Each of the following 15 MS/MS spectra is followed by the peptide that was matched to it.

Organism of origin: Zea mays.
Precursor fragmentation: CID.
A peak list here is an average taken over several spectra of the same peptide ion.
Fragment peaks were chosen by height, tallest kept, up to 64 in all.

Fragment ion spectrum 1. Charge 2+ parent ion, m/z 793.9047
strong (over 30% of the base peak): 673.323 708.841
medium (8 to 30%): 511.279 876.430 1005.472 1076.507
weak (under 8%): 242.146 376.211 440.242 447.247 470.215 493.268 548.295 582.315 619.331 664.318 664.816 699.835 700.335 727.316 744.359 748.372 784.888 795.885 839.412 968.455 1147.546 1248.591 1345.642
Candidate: VAAPTAAEQEATASAAK
ID confidence: high
Monoisotopic mass: 1585.7948 Da
Ions assigned: 673.323 -> y14++, 708.841 -> y15++, 1076.507 -> y11, 1005.472 -> y10, 876.430 -> y9, 511.279 -> b6, 748.372 -> y8, 619.331 -> y7, 1147.546 -> y12, 582.315 -> b7, 1345.642 -> y14, 664.816 -> y14-NH3++, 664.318 -> y14-H2O++, 784.888 -> precursor-H2O++, 548.295 -> y6, 744.359 -> y16++, 493.268 -> b6-H2O, 440.242 -> b5, 700.335 -> y15-H2O++ isotope, 1248.591 -> y13, 699.835 -> y15-H2O++, 376.211 -> y4, 470.215 -> internal PTAAE, 447.247 -> y5, 242.146 -> b3, 839.412 -> b9, 968.455 -> b10

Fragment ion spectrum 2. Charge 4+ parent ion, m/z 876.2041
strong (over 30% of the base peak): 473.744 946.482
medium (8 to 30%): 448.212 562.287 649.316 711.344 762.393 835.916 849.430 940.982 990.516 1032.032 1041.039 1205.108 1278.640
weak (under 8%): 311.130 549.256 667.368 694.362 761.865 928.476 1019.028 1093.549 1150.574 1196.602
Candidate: TTLTIHNLC[Carbamidomethyl]PHPVWPLVTPSSGFPSISTNTAR
ID confidence: fairly high
Monoisotopic mass: 3500.7875 Da
Ions assigned: 946.482 -> y9, 473.744 -> y9++, 649.316 -> y6, 1041.039 -> b18++, 849.430 -> y8, 990.516 -> b17++, 711.344 -> y14++, 835.916 -> b14++, 762.393 -> y7, 940.982 -> b16++, 1032.032 -> b18-H2O++, 1205.108 -> b22++, 1278.640 -> b23++, 562.287 -> y5, 694.362 -> b18+++, 1150.574 -> y11, 1093.549 -> y10, 761.865 -> y15++, 667.368 -> b6, 1196.602 -> b22-NH3++, 928.476 -> y9-H2O

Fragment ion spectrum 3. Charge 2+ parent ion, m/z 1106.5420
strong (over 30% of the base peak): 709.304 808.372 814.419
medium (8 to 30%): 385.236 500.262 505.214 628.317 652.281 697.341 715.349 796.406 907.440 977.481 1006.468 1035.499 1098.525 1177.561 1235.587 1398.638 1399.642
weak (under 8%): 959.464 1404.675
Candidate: VTLADQSVYEAQVVGFDQDK
ID confidence: high
Monoisotopic mass: 2211.0695 Da
Ions assigned: 709.304 -> y6, 808.372 -> y7, 814.419 -> b8, 505.214 -> y4, 907.440 -> y8, 796.406 -> b8-H2O, 1399.642 -> y12 isotope, 1398.638 -> y12, 628.317 -> b6, 697.341 -> b7-H2O, 715.349 -> b7, 1035.499 -> y9, 500.262 -> b5, 652.281 -> y5, 385.236 -> b4, 1006.468 -> y18++, 1235.587 -> y11, 1177.561 -> b11, 977.481 -> b9, 1404.675 -> b13, 959.464 -> b9-H2O

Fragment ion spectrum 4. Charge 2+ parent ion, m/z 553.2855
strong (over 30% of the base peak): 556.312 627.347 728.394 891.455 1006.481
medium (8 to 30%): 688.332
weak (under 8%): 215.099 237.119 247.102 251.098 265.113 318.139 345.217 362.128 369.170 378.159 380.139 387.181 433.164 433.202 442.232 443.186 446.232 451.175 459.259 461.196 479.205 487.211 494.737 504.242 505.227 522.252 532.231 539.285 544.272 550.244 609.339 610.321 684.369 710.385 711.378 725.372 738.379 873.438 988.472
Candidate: VDYTAPNIGR
ID confidence: high
Monoisotopic mass: 1104.5564 Da
Ions assigned: 556.312 -> y5, 728.394 -> y7, 627.347 -> y6, 891.455 -> y8, 1006.481 -> y9, 362.128 -> internal DYT-H2O, 461.196 -> b4-H2O, 479.205 -> b4, 378.159 -> b3, 539.285 -> y5-NH3, 459.259 -> y4, 380.139 -> internal DYT, 532.231 -> b5-H2O, 873.438 -> y8-H2O, 544.272 -> precursor-H2O++, 522.252 -> a5, 265.113 -> internal YT, 550.244 -> b5, 247.102 -> internal YT-H2O, 710.385 -> y7-H2O, 610.321 -> y6-NH3, 215.099 -> b2, 494.737 -> y9-H2O++, 451.175 -> internal DYTA, 988.472 -> y9-H2O, 433.202 -> internal YTAP, 237.119 -> internal YT-CO, 446.232 -> y8++, 345.217 -> y3, 442.232 -> y4-NH3

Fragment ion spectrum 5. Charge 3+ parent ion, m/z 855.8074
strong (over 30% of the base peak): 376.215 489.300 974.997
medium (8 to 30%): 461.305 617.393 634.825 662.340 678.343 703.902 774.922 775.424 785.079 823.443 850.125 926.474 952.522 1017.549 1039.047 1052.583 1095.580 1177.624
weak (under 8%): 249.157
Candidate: VLYIKPPANTLSHNELLSLWEK
ID confidence: fairly high
Monoisotopic mass: 2564.4003 Da
Ions assigned: 974.997 -> y17++, 376.215 -> b3, 489.300 -> b4, 1039.047 -> y18++, 785.079 -> y20+++, 850.125 -> precursor-NH3+++, 617.393 -> b5, 678.343 -> y11++, 662.340 -> y5, 634.825 -> y10++, 775.424 -> y6, 952.522 -> b17++, 461.305 -> a4, 926.474 -> y16++, 1095.580 -> y19++, 774.922 -> b14++, 1017.549 -> y8, 1052.583 -> b19++

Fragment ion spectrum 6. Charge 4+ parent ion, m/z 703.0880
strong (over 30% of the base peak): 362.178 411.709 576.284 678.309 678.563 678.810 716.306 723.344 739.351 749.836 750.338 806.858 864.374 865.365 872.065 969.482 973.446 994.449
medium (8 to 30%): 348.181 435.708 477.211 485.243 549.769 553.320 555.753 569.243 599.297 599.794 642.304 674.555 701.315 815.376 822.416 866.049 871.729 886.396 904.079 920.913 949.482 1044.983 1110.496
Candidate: VPQGGHFVFIDNPSGFHSAVFYAC[Carbamidomethyl]R
ID confidence: high
Monoisotopic mass: 2808.3231 Da
Ions assigned: 864.374 -> y15++, 750.338 -> y13++ isotope, 678.563 -> y24++++ isotope, 994.449 -> y17++, 749.836 -> y13++, 739.351 -> b14-H2O++, 678.810 -> y24++++ 2nd isotope, 716.306 -> y5, 806.858 -> y14++, 872.065 -> y23+++ isotope, 678.309 -> y24++++, 576.284 -> b6, 411.709 -> b8++, 973.446 -> y8, 723.344 -> b7, 969.482 -> b9, 362.178 -> b7++, 701.315 -> y12++, 822.416 -> b8, 871.729 -> y23+++, 904.079 -> y24+++, 920.913 -> y16++, 815.376 -> y6, 485.243 -> b9++, 599.794 -> b11++ isotope, 555.753 -> y9++, 569.243 -> y4, 1110.496 -> y9, 599.297 -> b11++, 477.211 -> internal PQGGH

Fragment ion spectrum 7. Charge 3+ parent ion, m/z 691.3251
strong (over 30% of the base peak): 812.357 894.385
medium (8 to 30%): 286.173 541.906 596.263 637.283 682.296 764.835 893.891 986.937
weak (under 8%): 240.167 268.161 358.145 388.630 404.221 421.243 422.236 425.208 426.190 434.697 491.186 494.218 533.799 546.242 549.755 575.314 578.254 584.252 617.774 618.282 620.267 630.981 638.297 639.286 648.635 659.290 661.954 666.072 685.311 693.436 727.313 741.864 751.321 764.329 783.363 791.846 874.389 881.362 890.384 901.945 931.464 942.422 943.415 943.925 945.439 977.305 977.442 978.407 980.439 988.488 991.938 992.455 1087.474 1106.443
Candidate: VSVYPYEKEPENPN[Deamidated]SYR
ID confidence: high
Monoisotopic mass: 2070.9535 Da
Ions assigned: 812.357 -> y13++, 986.937 -> y16++, 596.263 -> y14+++, 637.283 -> y5, 286.173 -> b3, 893.891 -> y14++, 682.296 -> y11++, 943.925 -> y15++ isotope, 685.311 -> precursor-H2O+++, 268.161 -> b3-H2O, 751.321 -> y6, 618.282 -> y10++ isotope, 943.415 -> y15++, 638.297 -> y5 isotope, 617.774 -> y10++, 978.407 -> y16-NH3++, 425.208 -> y3, 1106.443 -> y9, 620.267 -> y5-NH3

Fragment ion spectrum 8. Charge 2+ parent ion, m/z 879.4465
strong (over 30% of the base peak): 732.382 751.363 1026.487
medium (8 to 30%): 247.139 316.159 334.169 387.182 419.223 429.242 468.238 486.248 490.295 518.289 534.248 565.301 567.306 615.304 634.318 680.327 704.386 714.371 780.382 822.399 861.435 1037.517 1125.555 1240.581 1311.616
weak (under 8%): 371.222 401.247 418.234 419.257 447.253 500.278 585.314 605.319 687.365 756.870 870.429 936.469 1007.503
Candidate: VFSLADVFGAADFSGVR
ID confidence: high
Monoisotopic mass: 1756.8784 Da
Ions assigned: 1026.487 -> y10, 732.382 -> b7, 751.363 -> y7, 1240.581 -> y12, 822.399 -> y8, 680.327 -> y6, 714.371 -> b7-H2O, 334.169 -> b3, 1125.555 -> y11, 615.304 -> b6-H2O, 1311.616 -> y13, 518.289 -> b5, 565.301 -> y5, 429.242 -> b4-H2O, 316.159 -> b3-H2O, 387.182 -> internal SLAD, 704.386 -> a7, 419.223 -> internal FSLA, 861.435 -> b8-H2O, 247.139 -> b2, 490.295 -> a5, 447.253 -> b4, 419.257 -> a4, 870.429 -> precursor-H2O++, 500.278 -> b5-H2O, 418.234 -> y4, 936.469 -> b9, 1007.503 -> b10

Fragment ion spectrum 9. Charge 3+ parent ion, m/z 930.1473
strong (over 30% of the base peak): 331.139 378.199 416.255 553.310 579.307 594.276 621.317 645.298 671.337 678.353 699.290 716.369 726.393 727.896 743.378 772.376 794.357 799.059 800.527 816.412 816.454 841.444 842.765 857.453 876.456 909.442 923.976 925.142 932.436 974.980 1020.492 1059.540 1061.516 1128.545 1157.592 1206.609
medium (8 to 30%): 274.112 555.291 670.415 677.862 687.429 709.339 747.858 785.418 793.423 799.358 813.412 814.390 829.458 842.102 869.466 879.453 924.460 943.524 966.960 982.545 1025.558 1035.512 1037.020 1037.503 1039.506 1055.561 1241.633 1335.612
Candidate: TYLVGHAVTLADIVMTC[Carbamidomethyl]NLYHGIAR
ID confidence: high
Monoisotopic mass: 2787.4200 Da
Ions assigned: 841.444 -> b8, 378.199 -> b3, 671.337 -> b6, 553.310 -> y5, 1206.609 -> b22-H2O++, 594.276 -> y10-NH3++, 1059.540 -> y19++, 678.353 -> b13++ isotope, 416.255 -> y4, 621.317 -> b12++, 923.976 -> y16++, 716.369 -> y6, 842.102 -> y23+++, 709.339 -> y12-NH3++, 1241.633 -> b12, 829.458 -> y7, 1335.612 -> y11, 924.460 -> precursor-NH3+++, 943.524 -> y8, 1055.561 -> b10, 677.862 -> b13++, 1037.020 -> b19++

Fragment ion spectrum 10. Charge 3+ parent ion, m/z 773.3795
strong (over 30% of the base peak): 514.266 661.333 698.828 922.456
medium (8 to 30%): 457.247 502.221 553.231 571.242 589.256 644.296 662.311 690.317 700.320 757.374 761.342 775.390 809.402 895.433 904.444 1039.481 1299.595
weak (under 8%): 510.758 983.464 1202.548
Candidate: VAAGFESIFPPYGSSFFGGPAGR
ID confidence: fairly high
Monoisotopic mass: 2317.1168 Da
Ions assigned: 698.828 -> y14++, 661.333 -> y7, 514.266 -> y6, 922.456 -> b9, 775.390 -> b8, 757.374 -> b8-H2O, 1039.481 -> y11, 457.247 -> y5, 904.444 -> b9-H2O, 895.433 -> y9, 644.296 -> b7-H2O, 1299.595 -> y13, 662.311 -> b7, 690.317 -> y14-NH3++, 502.221 -> internal PPYGS, 589.256 -> internal PPYGSS, 1202.548 -> y12

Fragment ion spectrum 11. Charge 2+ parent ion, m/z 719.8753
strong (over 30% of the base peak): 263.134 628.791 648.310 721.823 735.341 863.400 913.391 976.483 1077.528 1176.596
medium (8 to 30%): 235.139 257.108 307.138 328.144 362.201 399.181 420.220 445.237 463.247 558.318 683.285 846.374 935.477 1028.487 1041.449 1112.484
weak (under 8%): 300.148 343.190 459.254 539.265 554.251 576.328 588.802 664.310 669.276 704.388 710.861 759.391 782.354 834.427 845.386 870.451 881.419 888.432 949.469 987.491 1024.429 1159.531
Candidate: YVVTIQSPMLC[Carbamidomethyl]K
ID confidence: high
Monoisotopic mass: 1437.7360 Da
Ions assigned: 863.400 -> y7, 735.341 -> y6, 1077.528 -> y9, 648.310 -> y5, 1176.596 -> y10, 976.483 -> y8, 263.134 -> b2, 235.139 -> a2, 846.374 -> y7-NH3, 445.237 -> b4-H2O, 463.247 -> b4, 558.318 -> b5-H2O, 362.201 -> b3, 307.138 -> y2, 420.220 -> y3, 588.802 -> y10++, 576.328 -> b5, 704.388 -> b6, 539.265 -> y9++, 710.861 -> precursor-H2O++, 845.386 -> y7-H2O, 870.451 -> b8-H2O, 343.190 -> internal TIQ

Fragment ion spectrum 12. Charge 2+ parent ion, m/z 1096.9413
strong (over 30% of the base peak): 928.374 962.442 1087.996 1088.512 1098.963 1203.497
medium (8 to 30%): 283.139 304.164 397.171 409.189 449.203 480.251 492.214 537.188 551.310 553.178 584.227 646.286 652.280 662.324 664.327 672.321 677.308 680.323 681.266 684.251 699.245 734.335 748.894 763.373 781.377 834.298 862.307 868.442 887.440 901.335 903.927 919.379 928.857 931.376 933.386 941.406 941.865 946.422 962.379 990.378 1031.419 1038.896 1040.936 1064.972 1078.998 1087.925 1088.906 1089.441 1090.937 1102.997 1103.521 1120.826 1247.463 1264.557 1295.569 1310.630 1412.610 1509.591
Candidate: YFGTDDYQSSTPFFC[Carbamidomethyl]DDK
ID confidence: fairly high
Monoisotopic mass: 2191.8681 Da
Ions assigned: 928.374 -> y7, 1203.497 -> y10, 1087.925 -> precursor-H2O++, 862.307 -> b7, 699.245 -> b6, 1247.463 -> b11-H2O, 990.378 -> b8, 684.251 -> y5, 537.188 -> y4, 584.227 -> b5, 1509.591 -> b13, 941.865 -> y16++, 283.139 -> a2, 962.379 -> a8

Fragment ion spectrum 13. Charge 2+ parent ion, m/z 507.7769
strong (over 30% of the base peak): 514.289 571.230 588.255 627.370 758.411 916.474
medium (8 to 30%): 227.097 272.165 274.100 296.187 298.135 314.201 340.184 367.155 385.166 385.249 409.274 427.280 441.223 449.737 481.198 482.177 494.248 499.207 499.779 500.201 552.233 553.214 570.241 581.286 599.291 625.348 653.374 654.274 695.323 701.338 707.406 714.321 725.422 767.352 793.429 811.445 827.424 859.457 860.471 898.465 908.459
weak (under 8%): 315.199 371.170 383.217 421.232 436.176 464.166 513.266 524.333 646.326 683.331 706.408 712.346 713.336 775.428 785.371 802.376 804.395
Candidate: VITLPEASNA
ID confidence: high
Monoisotopic mass: 1013.5393 Da
Ions assigned: 588.255 -> y6, 571.230 -> y6-NH3, 653.374 -> b6, 499.207 -> internal PEASN, 314.201 -> b3, 296.187 -> b3-H2O, 427.280 -> b4, 701.338 -> y7, 409.274 -> b4-H2O, 298.135 -> internal PEA, 385.166 -> internal PEAS, 570.241 -> y6-H2O, 274.100 -> y3-NH3, 908.459 -> b9-NH3, 793.429 -> b8-H2O, 811.445 -> b8, 340.184 -> internal LPE, 441.223 -> internal TLPE, 683.331 -> y7-H2O, 315.199 -> b3 isotope, 524.333 -> b5, 706.408 -> b7-H2O, 802.376 -> y8

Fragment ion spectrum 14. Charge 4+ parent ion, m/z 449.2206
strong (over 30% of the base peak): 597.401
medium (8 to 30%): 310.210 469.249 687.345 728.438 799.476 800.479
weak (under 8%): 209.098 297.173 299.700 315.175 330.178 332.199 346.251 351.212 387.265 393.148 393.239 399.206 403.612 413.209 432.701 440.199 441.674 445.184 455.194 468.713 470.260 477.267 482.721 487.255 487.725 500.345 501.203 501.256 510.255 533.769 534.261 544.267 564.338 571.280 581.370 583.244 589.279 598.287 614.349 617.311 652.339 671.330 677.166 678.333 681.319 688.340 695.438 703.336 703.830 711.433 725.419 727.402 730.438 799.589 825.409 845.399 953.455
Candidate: WPSEVELEHAFHQGK
ID confidence: fairly high
Monoisotopic mass: 1792.8533 Da
Ions assigned: 687.345 -> y6, 469.249 -> y4, 598.287 -> y10++, 953.455 -> y8, 315.175 -> y3-NH3, 688.340 -> y6 isotope, 332.199 -> y3, 468.713 -> y8-NH3++, 589.279 -> y10-H2O++, 470.260 -> y4 isotope, 399.206 -> y10+++, 533.769 -> y9++, 703.830 -> y12-NH3++, 703.336 -> y12-H2O++

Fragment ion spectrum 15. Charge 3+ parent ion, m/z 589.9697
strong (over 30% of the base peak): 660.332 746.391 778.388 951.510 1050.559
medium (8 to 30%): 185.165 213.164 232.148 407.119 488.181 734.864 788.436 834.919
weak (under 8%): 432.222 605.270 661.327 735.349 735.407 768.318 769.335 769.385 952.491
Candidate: VLSGM[Oxidation]DVVYKVEAEGR
ID confidence: high
Monoisotopic mass: 1766.8873 Da
Ions assigned: 778.388 -> y14++, 746.391 -> y14-CH4SO++, 951.510 -> y8, 660.332 -> y6, 1050.559 -> y9, 185.165 -> a2, 788.436 -> y7, 213.164 -> b2, 834.919 -> y15++, 734.864 -> y13++, 232.148 -> y2, 432.222 -> y4, 769.385 -> y14-H2O++, 661.327 -> y6 isotope